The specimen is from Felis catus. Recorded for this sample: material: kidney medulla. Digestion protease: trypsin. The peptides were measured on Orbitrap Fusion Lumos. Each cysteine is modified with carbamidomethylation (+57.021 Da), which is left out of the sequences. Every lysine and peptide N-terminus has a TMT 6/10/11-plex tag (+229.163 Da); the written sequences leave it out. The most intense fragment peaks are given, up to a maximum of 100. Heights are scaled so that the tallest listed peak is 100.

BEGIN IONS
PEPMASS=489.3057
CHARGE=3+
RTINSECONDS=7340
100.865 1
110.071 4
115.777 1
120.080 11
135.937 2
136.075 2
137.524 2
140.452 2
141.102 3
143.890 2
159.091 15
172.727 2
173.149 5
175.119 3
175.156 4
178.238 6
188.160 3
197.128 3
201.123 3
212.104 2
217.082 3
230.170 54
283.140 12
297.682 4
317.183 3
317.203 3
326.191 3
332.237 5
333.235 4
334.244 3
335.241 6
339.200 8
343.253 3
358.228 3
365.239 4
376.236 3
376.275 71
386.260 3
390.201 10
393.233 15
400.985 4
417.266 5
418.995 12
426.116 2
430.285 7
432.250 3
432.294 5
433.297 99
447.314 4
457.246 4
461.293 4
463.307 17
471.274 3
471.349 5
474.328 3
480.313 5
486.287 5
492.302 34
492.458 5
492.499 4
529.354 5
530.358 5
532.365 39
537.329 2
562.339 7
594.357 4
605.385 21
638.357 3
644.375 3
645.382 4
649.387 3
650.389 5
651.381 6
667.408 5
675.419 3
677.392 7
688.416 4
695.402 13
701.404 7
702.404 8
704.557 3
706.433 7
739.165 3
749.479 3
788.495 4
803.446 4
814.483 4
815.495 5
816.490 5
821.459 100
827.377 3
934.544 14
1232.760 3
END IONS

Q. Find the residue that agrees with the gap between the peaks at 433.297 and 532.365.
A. Gap of 99.068 observed, consistent with residue mass 99.068 for valine (V).

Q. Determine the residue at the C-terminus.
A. K (lysine).

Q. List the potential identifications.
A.
1. YVITDIVGK - 99%

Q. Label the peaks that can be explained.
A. 821.459 b5+ | 433.297 y2+ | 376.275 y1+ | 230.170 whole tag | 532.365 y3+ | 492.302 b2+ | 605.385 b3+ | 393.233 b1+ | 934.544 b6+ | 706.433 b4+ | 365.239 a1+ | 688.416 b4-H2O+ | 803.446 b5-H2O+ | 217.082 int. TD | 136.075 immonium Y

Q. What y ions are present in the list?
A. y1, y2 and y3.

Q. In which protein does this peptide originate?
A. acetyl-CoA carboxylase (ACACB, A0ABI8AE72), residues 1889 to 1897.

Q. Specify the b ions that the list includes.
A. b1, b2, b3, b4, b5 and b6.